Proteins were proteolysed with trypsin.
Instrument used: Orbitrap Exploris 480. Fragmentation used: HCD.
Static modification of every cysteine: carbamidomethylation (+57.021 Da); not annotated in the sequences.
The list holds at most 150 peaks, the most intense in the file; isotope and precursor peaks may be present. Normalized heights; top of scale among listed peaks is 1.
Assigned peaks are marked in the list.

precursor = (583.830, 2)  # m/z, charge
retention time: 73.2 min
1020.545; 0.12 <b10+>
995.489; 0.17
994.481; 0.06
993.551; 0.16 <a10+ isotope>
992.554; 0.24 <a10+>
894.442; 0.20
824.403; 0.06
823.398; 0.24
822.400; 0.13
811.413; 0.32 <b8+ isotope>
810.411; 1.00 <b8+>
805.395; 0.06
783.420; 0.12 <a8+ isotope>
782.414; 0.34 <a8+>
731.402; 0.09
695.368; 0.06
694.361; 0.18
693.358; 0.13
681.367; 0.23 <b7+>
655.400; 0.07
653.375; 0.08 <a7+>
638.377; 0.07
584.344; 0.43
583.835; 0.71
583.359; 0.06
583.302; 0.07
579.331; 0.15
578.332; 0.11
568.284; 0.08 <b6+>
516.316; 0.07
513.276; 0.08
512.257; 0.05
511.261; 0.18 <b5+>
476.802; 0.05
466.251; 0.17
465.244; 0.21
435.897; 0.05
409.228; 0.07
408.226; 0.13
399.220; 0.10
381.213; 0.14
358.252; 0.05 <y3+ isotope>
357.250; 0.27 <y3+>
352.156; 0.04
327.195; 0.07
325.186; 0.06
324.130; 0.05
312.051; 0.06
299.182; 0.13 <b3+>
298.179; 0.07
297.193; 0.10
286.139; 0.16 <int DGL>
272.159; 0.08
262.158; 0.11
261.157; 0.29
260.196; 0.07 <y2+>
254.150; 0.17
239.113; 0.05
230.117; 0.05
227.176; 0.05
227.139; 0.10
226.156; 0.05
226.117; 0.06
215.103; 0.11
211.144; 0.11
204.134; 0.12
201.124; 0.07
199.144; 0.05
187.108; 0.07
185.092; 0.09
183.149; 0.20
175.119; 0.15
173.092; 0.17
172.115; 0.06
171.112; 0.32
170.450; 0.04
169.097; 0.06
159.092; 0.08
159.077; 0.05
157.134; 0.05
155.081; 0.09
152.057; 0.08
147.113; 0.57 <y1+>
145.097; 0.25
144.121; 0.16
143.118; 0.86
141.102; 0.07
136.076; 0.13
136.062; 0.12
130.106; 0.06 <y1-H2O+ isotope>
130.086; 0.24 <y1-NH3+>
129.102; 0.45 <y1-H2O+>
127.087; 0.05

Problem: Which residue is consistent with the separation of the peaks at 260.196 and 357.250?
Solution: The match is proline (P): gap 97.054, residue mass 97.053.

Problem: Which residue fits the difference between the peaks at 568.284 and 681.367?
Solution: The distance between the peaks is 113.083, which fits the residue mass of leucine or isoleucine (L/I), 113.084.

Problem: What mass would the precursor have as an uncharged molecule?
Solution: By the relation M = (m/z − 1.00728) × 2, M is 1165.645 Da.

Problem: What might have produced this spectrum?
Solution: AARPDGLEPLK (0.99)

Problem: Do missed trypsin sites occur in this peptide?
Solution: Missed sites: 0.

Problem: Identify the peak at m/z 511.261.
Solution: That's b5+ at m/z 511.261, in other words the first 5 residues (AARPD), charge 1+.

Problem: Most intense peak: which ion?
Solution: m/z 810.411 is b8+: the first 8 residues (AARPDGLE), charge 1+.

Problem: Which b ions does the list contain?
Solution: b3, b5, b6, b7, b8 and b10.